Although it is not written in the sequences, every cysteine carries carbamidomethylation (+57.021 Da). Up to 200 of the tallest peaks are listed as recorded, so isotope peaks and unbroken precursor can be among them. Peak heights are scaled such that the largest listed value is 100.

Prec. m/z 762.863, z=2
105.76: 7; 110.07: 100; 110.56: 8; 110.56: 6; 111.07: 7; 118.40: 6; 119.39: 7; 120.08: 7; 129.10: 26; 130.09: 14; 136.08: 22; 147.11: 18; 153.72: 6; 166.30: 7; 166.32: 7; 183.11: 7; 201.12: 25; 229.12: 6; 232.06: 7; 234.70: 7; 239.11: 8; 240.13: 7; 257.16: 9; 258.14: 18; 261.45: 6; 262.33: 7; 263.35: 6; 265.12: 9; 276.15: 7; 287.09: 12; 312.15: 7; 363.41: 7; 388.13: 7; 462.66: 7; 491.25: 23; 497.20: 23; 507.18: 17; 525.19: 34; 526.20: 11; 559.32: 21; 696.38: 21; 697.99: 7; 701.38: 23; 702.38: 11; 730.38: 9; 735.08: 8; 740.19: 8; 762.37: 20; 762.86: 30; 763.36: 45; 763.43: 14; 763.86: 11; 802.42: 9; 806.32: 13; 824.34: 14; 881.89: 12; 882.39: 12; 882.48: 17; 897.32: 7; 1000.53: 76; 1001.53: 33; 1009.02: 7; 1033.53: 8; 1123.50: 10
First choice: [Formyl]-EETHPTTPISEQK
Probability correct: 85%
Next best: another sequence or form (confidence 15%)
Chemical formula: C64H101N17O26
Calculated monoisotopic mass: 1523.7104 Da
Intensity explained: 63%
Bond coverage: 7 of 12
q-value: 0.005
From protein: DNA-(apurinic or apyrimidinic site) lyase (rps3, A0A671UC86)
Protein positions: 215-227
Precursor neutral mass: 1523.711 Da
Order not shown by the fragments: E1-E2, P5-T6, P8-I9, S10-Q12
Explained peaks:
immonium H 110.07
immonium H+i 111.07
y1-H2O 129.10
y1-NH3 130.09
y1 147.11
int IS-H2O 183.11
int IS 201.12
int TH 239.11
y2-H2O 257.16
y2-NH3 258.14
b2 287.09
b3 388.13
y4 491.25
a4 497.20
b4-H2O 507.18
b4 525.19
b4+i 526.20
y6 701.38
y6+i 702.38
p^2 762.86
p^2+i 763.36
p^2+2i 763.86
y7 802.42
b7 824.34
y9 1000.53
y9+i 1001.53

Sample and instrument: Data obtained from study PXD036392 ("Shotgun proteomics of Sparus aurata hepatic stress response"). Sample source (organism): Sparus aurata. The sample: material: liver; trial: overcrowding; time: 54 days. Proteins were subjected to digestion with trypsin. Recorded on Q Exactive.